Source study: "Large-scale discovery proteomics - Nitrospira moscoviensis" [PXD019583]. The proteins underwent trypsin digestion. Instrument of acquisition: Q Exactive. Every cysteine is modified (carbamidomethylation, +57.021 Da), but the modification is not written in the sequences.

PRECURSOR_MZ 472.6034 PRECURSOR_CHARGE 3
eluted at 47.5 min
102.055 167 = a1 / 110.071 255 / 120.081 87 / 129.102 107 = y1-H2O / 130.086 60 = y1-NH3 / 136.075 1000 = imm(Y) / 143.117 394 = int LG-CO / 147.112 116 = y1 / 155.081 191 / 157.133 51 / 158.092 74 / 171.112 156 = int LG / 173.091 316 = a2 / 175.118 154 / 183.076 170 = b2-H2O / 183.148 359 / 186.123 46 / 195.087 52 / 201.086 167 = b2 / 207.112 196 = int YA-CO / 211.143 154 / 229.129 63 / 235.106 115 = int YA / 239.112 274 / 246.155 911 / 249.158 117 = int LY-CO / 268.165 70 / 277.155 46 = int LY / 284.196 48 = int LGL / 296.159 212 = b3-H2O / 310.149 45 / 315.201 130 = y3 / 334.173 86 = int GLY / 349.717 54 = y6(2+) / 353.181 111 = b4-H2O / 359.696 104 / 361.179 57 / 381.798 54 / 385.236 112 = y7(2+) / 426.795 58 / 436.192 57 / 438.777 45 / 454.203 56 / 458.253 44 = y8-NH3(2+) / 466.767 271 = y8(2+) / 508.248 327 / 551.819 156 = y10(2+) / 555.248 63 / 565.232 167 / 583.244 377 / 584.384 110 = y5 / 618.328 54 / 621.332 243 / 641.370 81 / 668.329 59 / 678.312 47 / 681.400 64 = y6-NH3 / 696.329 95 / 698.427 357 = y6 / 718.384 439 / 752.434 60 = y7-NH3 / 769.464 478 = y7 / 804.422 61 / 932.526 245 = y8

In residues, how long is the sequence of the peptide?
Number of residues: 13.

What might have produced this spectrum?
EALGLYANLRPAK [very strong]
Likely co-fragmented peptide: HTASGELPLFDAR/3 at m/z 471.91, with y1 175.118, b2 239.112, y2 246.155, b3 310.149, y3 361.179, b5 454.203, y4 508.248, b6 583.244, y5 621.332, b7 696.329, y6 718.384